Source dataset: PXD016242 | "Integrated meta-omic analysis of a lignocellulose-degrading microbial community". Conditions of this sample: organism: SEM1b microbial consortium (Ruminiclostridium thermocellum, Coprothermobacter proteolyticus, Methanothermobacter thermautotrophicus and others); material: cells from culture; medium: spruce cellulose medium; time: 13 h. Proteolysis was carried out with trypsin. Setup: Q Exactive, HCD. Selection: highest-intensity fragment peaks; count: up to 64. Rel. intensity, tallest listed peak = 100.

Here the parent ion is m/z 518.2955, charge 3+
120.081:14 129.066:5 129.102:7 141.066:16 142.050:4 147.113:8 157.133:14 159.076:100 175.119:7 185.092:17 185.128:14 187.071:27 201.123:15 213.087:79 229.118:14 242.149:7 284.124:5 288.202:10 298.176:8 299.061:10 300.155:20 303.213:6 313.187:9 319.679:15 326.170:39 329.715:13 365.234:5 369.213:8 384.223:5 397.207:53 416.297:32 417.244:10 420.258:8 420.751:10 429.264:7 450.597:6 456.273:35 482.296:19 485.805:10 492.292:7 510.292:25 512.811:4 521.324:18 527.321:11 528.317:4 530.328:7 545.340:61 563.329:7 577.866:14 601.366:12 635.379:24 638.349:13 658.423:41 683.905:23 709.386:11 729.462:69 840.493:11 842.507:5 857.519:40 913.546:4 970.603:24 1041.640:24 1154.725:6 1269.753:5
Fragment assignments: 147.113 -> y1; 303.213 -> y2; 416.297 -> y3; 545.340 -> y4; 658.423 -> y5; 329.715 -> y5²⁺; 729.462 -> y6; 365.234 -> y6²⁺; 857.519 -> y7; 429.264 -> y7²⁺; 970.603 -> y8; 485.805 -> y8²⁺; 1041.640 -> y9; 521.324 -> y9²⁺; 1154.725 -> y10; 577.866 -> y10²⁺; 1269.753 -> y11; 635.379 -> y11²⁺; 683.905 -> y12²⁺; 456.273 -> y12³⁺; 187.071 -> b2; 284.124 -> b3; 129.102 -> y1-H2O; 528.317 -> y4-NH3; 840.493 -> y7-NH3; 420.258 -> y7-H2O²⁺; 420.751 -> y7-NH3²⁺; 512.811 -> y9-NH3²⁺; 159.076 -> a2; 157.133 -> internal IA-CO; 185.092 -> internal PD-CO; 185.128 -> internal IA; 201.123 -> internal DI-CO; 213.087 -> internal PD; 229.118 -> internal DI; 242.149 -> internal LQ; 300.155 -> internal DIA; 313.187 -> internal ALQ; 326.170 -> internal PDI; 384.223 -> internal ALQA; 397.207 -> internal APDI; 510.292 -> internal PDIAL; 638.349 -> internal PDIALQ
Call: DAPDIALQAIELRK, probability 0.99
Explained intensity: 83%
Backbone bonds with an ion: 12 of 13
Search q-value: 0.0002
Neutral mass: 1551.865 Da
Residues whose order the peaks leave open: D1-A2